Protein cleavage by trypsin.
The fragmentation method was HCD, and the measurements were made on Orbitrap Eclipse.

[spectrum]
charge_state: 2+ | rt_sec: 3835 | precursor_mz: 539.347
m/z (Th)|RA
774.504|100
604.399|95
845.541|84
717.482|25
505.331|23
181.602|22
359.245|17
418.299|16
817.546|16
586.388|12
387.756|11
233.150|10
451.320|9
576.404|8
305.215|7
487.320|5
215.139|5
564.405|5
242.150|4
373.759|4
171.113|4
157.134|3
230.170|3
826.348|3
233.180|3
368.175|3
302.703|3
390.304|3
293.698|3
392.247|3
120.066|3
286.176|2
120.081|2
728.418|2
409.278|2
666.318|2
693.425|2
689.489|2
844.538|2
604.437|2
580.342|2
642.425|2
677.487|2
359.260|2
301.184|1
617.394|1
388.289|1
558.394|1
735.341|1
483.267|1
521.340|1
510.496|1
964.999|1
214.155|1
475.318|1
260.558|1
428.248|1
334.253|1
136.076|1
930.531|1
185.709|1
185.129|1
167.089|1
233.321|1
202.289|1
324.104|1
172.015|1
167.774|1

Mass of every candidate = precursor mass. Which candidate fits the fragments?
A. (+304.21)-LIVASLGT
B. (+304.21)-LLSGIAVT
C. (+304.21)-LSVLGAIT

C, (+304.21)-LSVLGAIT.

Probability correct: 99%
Peak assignments:
120.066 y1
233.150 y2
418.299 b1
505.331 b2
604.399 b3
717.482 b4
774.504 b5
845.541 b6
215.139 y2-18
286.176 y3-18
487.320 b2-18
586.388 b3-18
390.304 a1
576.404 a3
689.489 a4
817.546 a6
157.134 AI-28 internal
171.113 LG internal
185.129 AI internal
242.150 LGA internal
305.215 intact tag